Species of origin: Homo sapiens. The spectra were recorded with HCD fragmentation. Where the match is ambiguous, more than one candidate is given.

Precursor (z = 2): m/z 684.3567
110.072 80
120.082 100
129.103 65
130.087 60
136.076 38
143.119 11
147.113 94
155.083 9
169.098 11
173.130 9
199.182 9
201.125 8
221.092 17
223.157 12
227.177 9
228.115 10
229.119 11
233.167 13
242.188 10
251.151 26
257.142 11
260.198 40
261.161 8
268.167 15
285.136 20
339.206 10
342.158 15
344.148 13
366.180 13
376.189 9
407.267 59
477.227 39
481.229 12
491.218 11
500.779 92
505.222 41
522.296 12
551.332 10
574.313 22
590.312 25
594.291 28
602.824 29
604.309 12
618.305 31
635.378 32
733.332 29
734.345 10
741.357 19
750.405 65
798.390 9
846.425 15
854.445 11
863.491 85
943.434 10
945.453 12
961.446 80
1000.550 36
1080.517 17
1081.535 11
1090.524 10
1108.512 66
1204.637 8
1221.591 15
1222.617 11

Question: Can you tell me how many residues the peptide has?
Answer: 11 residues.

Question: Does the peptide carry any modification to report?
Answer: No, none.

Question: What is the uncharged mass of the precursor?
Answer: Neutral mass = 2 × (m/z − 1.00728) = 1366.699 Da.

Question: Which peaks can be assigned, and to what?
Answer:
147.113,y1
260.198,y2
407.267,y3
522.296,y4
635.378,y5
750.405,y6
863.491,y7
1000.550,y8
500.779,y8^2
574.313,y9^2
1204.637,y10
602.824,y10^2
221.092,b2
505.222,b4
618.305,b5
733.332,b6
846.425,b7
961.446,b8
481.229,b8^2
1108.512,b9
1221.591,b10
129.103,y1-H2O
130.087,y1-NH3
242.188,y2-H2O
943.434,b8-H2O
477.227,a4
590.312,a5
1080.517,a9
201.125,internal LD-CO
223.157,internal HL-CO
229.119,internal LD
233.167,internal FL-CO
251.151,internal HL
257.142,internal FH-CO
261.161,internal FL
285.136,internal FH
342.158,internal GFH
344.148,internal DLD
366.180,internal HLD
376.189,internal LDF
491.218,internal DLDF
110.072,imm. H
120.082,imm. F
136.076,imm. Y

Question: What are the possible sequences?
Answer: {"YGFHLDLDFLK": "99%"}